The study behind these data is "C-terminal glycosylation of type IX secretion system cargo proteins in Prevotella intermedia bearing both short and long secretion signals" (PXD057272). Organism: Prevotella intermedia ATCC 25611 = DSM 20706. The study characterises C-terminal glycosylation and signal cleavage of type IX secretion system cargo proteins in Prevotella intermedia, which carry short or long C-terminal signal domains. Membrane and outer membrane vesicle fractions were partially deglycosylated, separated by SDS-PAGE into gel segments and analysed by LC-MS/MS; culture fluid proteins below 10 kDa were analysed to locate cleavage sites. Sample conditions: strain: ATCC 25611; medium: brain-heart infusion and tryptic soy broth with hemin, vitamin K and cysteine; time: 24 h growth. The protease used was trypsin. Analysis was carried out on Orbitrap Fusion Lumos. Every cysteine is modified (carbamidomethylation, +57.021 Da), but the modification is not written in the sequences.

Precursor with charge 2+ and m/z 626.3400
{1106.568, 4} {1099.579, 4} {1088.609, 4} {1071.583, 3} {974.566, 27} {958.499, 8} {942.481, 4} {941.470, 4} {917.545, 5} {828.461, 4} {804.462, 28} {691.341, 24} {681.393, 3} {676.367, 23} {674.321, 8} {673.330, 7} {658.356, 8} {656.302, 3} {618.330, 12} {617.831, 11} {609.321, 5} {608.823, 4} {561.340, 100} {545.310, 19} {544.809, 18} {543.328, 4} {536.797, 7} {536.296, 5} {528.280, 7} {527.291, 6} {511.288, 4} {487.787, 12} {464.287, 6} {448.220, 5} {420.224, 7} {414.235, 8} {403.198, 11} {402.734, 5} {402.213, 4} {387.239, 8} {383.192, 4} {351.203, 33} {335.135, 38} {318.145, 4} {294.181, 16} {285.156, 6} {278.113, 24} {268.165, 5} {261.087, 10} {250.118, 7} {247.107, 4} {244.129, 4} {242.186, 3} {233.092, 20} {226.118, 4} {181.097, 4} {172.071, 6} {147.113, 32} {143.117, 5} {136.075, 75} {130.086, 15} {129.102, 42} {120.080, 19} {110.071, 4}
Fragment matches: 147.113 -> y1, 294.181 -> y2, 351.203 -> y3, 464.287 -> y4, 561.340 -> y5, 676.367 -> y6, 804.462 -> y7, 402.734 -> y7++, 917.545 -> y8, 974.566 -> y9, 487.787 -> y9++, 1088.609 -> y10, 544.809 -> y10++, 278.113 -> b2, 335.135 -> b3, 448.220 -> b4, 691.341 -> b6, 958.499 -> b9, 129.102 -> y1-H2O, 130.086 -> y1-NH3, 658.356 -> y6-H2O, 1071.583 -> y10-NH3, 536.296 -> y10-NH3++, 261.087 -> b2-NH3, 673.330 -> b6-H2O, 674.321 -> b6-NH3, 941.470 -> b9-NH3, 250.118 -> a2, 420.224 -> a4, 617.831 -> p-NH3++, 172.071 -> internal NG, 242.186 -> internal LK, 244.129 -> internal KD, 268.165 -> internal PLG, 285.156 -> internal NGL, 383.192 -> internal DPLG, 414.235 -> internal GLKD, 120.080 -> immonium F, 136.075 -> immonium Y, 545.310 -> y10++ isotope, 618.330 -> p-NH3++ isotope, 942.481 -> b9-NH3 isotope
Interpretation: YNGLKDPLGFK 99%
Modified residues: none; Elemental formula: C59H90N14O16; Theoretical neutral mass: 1250.6659 Da; Mass error: -0.4 ppm; Share of listed intensity explained: 85%; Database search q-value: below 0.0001; Order not fixed by the main ion series: none